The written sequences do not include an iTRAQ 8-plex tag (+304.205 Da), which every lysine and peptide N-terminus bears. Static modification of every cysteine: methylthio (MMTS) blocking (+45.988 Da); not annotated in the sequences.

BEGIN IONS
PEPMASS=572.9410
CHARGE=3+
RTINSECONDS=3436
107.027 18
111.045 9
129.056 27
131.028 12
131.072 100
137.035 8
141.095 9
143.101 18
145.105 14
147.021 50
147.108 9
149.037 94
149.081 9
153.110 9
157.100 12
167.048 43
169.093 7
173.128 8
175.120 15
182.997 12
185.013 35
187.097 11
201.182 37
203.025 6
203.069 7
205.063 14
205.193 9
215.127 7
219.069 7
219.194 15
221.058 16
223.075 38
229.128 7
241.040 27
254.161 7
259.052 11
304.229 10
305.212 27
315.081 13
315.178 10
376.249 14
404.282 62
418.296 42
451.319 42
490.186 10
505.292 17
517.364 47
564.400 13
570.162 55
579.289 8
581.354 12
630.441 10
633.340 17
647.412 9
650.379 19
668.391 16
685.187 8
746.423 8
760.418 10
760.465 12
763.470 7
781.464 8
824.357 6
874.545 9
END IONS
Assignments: {"y1": 175.120, "y4": 570.162, "y5": 685.187, "b1": 404.282, "b2": 517.364, "b3": 630.441, "cleaved tag": 305.212}
Plausible peptides:
* VLISDSLDPCCR - very high
Theoretical neutral mass: 1715.8022 Da
Explained intensity: 18%
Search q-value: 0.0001
Measured neutral mass: 1715.801 Da

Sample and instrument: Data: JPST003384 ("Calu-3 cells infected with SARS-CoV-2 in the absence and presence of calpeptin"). This one is from Homo sapiens. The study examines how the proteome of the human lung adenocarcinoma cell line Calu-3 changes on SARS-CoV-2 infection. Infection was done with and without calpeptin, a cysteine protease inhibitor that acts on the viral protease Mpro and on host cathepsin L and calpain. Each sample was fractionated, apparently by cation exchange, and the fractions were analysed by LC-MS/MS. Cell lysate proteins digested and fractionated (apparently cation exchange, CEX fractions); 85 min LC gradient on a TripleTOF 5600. Recorded for this sample: strain: Calu-3; material: cells. Peptides were generated by digestion with trypsin. Which instrument? TripleTOF 5600.